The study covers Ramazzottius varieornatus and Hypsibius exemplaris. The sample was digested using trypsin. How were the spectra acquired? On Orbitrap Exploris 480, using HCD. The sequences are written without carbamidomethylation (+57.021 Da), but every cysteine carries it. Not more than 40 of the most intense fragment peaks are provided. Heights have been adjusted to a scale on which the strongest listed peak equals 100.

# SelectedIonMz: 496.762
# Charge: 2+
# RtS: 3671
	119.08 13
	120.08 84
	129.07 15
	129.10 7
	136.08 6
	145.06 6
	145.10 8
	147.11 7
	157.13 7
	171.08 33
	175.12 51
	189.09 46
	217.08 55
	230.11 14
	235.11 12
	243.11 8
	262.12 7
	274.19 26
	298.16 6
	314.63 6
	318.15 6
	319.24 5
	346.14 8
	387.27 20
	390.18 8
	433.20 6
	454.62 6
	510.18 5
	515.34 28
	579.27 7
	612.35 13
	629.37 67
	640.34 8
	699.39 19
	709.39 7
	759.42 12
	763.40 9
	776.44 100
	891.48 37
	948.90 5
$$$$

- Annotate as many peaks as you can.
  * 175.12 = y1 +R
* 274.19 = y2 +V
* 387.27 = y3 +L
* 629.37 = y5 +NQ
* 776.44 = y6 +F
* 217.08 = b2 +TD
* 612.35 = y5-17
* 759.42 = y6-17
* 346.14 = b3-18
* 189.09 = a2
* 243.11 = internal-NQ
* 262.12 = internal-FN
* 390.18 = internal-FNQ
* 120.08 = Imm-F

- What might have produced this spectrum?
  TDFNQLVR
Match confidence: 0.99

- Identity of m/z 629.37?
  The signal at m/z 629.37 is annotated y5: the last 5 residues (NQLVR), charge 1+.